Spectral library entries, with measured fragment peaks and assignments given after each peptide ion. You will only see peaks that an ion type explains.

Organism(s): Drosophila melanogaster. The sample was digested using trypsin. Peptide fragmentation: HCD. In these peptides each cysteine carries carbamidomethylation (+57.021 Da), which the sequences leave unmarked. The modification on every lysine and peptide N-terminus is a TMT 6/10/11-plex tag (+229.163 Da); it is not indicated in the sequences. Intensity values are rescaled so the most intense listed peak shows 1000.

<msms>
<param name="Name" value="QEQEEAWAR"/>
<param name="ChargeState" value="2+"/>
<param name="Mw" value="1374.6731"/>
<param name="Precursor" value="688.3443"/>
<m_z>101.071 102.055 112.087 157.108 158.093 159.092 175.119 229.130 230.129 230.170 240.098 241.082 246.156 258.109 258.124 259.092 312.119 330.130 330.234 358.228 369.140 387.151 415.209 432.235 458.188 459.276 487.271 503.272 587.334 615.330 632.314 716.378 744.373 845.422 873.416 889.418 916.460 944.454 1018.462</m_z>
<i>89 135 127 54 292 1000 829 210 111 485 252 252 129 181 174 147 78 44 281 335 167 93 104 112 36 105 359 286 73 305 100 121 322 194 342 60 65 170 51</i>
<ann>"Imm-Q" "Imm-E" "Imm-R-NH3" "y1-H2O+" "y1-NH3+" "Imm-W" "y1+" "y2-NH3+" "internal AW-CO" "tag ion" "internal EQ-H2O" "internal EE-H2O" "y2+" "internal EQ" "internal AW" "internal EE" "internal EEA-H2O" "internal EEA" "a1+" "b1+" "internal EQE-H2O" "internal EQE" "y3-NH3+" "y3+" "internal QEEA" "a2+" "b2+" "y4+" "a3+" "b3+" "y5+" "a4+" "b4+" "a5+" "b5+" "y7+" "a6+" "b6+" "y8+"</ann>
</msms>
Confidence: 99%

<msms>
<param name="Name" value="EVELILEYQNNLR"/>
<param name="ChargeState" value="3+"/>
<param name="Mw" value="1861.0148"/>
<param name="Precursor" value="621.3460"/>
<m_z>101.071 136.076 158.092 175.119 215.139 229.093 230.170 243.109 243.134 271.176 288.203 292.129 331.217 342.177 359.212 385.220 402.246 430.285 458.281 499.262 516.289 534.253 559.329 587.324 627.322 644.348 672.413 700.408 807.410 813.494 936.454 1049.537</m_z>
<i>43 294 72 171 39 55 221 34 50 49 61 60 74 51 311 38 33 58 210 32 111 29 135 1000 57 95 115 553 79 176 68 97</i>
<ann>"Imm-Q" "Imm-Y" "y1-NH3+" "y1+" "internal EL-CO" "internal NN" "tag ion" "internal QN" "internal EL" "y2-NH3+" "y2+" "internal YQ" "a1+" "internal NNL" "b1+" "y3-NH3+" "y3+" "a2+" "b2+" "y4-NH3+" "y4+" "internal LEYQ" "a3+" "b3+" "y5-NH3+" "y5+" "a4+" "b4+" "y6+" "b5+" "y7+" "y8+"</ann>
</msms>
Confidence: 99%